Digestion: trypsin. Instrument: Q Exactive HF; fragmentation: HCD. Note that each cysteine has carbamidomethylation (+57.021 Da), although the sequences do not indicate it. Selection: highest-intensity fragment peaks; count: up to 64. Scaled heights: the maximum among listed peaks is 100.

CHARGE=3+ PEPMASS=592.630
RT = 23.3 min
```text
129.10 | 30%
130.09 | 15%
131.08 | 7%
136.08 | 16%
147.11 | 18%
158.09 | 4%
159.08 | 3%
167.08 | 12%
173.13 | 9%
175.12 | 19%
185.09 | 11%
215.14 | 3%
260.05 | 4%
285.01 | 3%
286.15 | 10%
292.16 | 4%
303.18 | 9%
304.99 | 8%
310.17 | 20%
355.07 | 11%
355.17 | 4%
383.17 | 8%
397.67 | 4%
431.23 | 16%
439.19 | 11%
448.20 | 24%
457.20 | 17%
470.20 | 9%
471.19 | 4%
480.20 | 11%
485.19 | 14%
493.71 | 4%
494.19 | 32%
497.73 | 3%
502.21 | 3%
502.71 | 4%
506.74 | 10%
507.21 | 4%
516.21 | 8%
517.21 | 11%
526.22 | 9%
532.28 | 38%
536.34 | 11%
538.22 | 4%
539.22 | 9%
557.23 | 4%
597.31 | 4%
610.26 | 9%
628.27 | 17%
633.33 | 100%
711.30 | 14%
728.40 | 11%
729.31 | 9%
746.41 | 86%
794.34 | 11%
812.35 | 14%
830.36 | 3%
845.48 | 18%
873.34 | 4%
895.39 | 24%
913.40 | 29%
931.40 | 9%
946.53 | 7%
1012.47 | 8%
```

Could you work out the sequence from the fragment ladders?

The precursor at m/z 592.630 with charge 3+ has a neutral mass of 1774.868 Da.

y series, C-terminal end first, starting from the mass of water plus a proton (19.018):
y1 175.12: +156.10 = R
y2 303.18: +128.06 = Q
y3 431.23: +128.05 = Q
y4 532.28: +101.05 = T
y5 633.33: +101.05 = T
y6 746.41: +113.08 = L/I
y7 845.48: +99.07 = V
y8 946.53: +101.05 = T
Interval from the last y ion to the full peptide (MH+): 829.35 = a gap (residues unknown)

In the b series, reading runs from the N-terminus and begins at a proton (1.007):
b2 159.08: +158.07 = a gap that could be A + S, or G + T
b4 383.17: +224.09 = a gap that could be H + S
b5 470.20: +87.03 = S
b6 557.23: +87.03 = S
b7 628.27: +71.04 = A
b8 729.31: +101.04 = T
b9 830.36: +101.05 = T
b10 931.40: +101.04 = T

These singly charged ions give only part of the sequence: [158.07 Da][224.09 Da]SSATTTVLTTQQR. Leu and Ile weigh the same, so both are written L.

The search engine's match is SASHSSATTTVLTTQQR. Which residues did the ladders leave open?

The gap of 158.07 is SA, calculated 158.069.
The gap of 224.09 is SH, calculated 224.091.
The peptide's calculated mass is 1774.881 Da.

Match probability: 99%
Fragment ions: a2+ 131.08; y1-NH3+ 158.09; b2+ 159.08; y1+ 175.12; internal LT 215.14; y2-NH3+ 286.15; y2+ 303.18; a4+ 355.17; b4+ 383.17; y3+ 431.23; b10-H2O++ 457.20; b5+ 470.20; b11-H2O++ 506.74; y4+ 532.28; b6-H2O+ 539.22; b6+ 557.23; b7-H2O+ 610.26; b7+ 628.27; y5+ 633.33; b8-H2O+ 711.30; y6-H2O+ 728.40; b8+ 729.31; y6+ 746.41; b9-H2O+ 812.35; b9+ 830.36; y7+ 845.48; b10-H2O+ 913.40; b10+ 931.40; y8+ 946.53; b11-H2O+ 1012.47